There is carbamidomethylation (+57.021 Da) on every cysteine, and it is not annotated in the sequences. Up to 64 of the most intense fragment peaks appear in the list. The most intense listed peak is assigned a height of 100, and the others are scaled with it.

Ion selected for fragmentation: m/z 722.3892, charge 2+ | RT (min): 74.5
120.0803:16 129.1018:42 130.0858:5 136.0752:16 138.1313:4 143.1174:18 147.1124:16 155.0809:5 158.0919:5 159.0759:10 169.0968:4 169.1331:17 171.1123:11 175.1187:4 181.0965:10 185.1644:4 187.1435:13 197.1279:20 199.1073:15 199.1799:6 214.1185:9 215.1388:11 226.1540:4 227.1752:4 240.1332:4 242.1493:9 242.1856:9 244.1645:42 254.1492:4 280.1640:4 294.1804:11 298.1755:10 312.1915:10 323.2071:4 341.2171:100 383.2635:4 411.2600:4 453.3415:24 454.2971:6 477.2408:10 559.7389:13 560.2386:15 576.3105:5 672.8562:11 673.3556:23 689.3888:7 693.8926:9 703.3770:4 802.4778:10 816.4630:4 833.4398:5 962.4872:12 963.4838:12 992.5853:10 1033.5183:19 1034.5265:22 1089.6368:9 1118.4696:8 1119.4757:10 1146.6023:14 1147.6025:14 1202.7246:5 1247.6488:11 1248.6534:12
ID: VPTLAEEYSLPPK, 99%
PTMs: none | Chemical formula: C67H106N14O21 | Matched intensity: 57% | Bonds covered: 10 of 12 | Residues the ladder does not order: E7-S9
Fragment matches: y_1 = 147.1124; y_2 = 244.1645; y_3 = 341.2171; y_4 = 454.2971; y_7 = 833.4398; y_8 = 962.4872; y_9 = 1033.5183; y_10 = 1146.6023; y_11 = 1247.6488; y_12++ = 672.8562; b_2 = 197.1279; b_3 = 298.1755; b_4 = 411.2600; y_1-H2O = 129.1018; y_1-NH3 = 130.0858; y_2-H2O = 226.1540; y_3-H2O = 323.2071; b_3-H2O = 280.1640; a_2 = 169.1331; a_4 = 383.2635; internal PTL-H2O = 294.1804; internal PTL = 312.1915; immonium Y = 136.0752; y_8 iso1 = 963.4838; y_9 iso1 = 1034.5265; y_10 iso1 = 1147.6025; y_11 iso1 = 1248.6534

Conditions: Taxon: Triticum aestivum. Wheat mutant RYNO3936 and its wild-type parent Tugela DN were subjected to water deficit stress and re-watering. Leaf proteomes were compared over time (day 0, 7, 14, 21) by iTRAQ LC-MS. Leaf TCA/acetone protein extraction, reduction, MMTS alkylation, trypsin digestion, C18 stage-tip cleanup, iTRAQ labelling, LC-MS/MS on Orbitrap Fusion. Proteins were cut into peptides with trypsin. For these measurements the instrument was Orbitrap Fusion.